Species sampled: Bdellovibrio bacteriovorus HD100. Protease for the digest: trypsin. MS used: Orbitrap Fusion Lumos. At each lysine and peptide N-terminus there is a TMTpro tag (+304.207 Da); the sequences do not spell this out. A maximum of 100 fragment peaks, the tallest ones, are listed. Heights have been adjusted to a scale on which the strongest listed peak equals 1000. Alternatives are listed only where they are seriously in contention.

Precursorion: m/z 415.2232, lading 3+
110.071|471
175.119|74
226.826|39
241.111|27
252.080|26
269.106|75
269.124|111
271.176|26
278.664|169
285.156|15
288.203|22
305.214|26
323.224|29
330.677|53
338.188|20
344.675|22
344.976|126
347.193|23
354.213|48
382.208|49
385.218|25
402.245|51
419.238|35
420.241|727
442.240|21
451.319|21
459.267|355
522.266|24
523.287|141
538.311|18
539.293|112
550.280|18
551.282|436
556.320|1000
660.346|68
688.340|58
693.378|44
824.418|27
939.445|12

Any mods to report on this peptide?
Modifications to report: none.

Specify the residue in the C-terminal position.
The residue is arginine (R).

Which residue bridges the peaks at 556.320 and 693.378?
The interval measures 137.058 and matches histidine (H), residue mass 137.059.

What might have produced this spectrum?
DMHPGNLR
Confidence: very high, 99%

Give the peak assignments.
175.119  y1+
288.203  y2+
402.245  y3+
459.267  y4+
556.320  y5+
278.664  y5++
693.378  y6+
347.193  y6++
824.418  y7+
420.241  b1+
551.282  b2+
688.340  b3+
344.675  b3++
271.176  y2-NH3+
385.218  y3-NH3+
442.240  y4-NH3+
539.293  y5-NH3+
523.287  a2+
660.346  a3+
241.111  internal MH-CO
269.106  internal MH
269.124  internal PGN
285.156  internal GNL
382.208  internal PGNL
110.071  imm H
305.214  intact tag

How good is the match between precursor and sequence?
m/z (calc) = 415.2227; error = +1.1 ppm.

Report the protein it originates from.
Putative globin (Bd2638, Q6MJX8), residues 39 to 46.

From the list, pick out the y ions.
y1, y2, y3, y4, y5, y6 and y7.

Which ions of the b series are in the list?
b1, b2 and b3.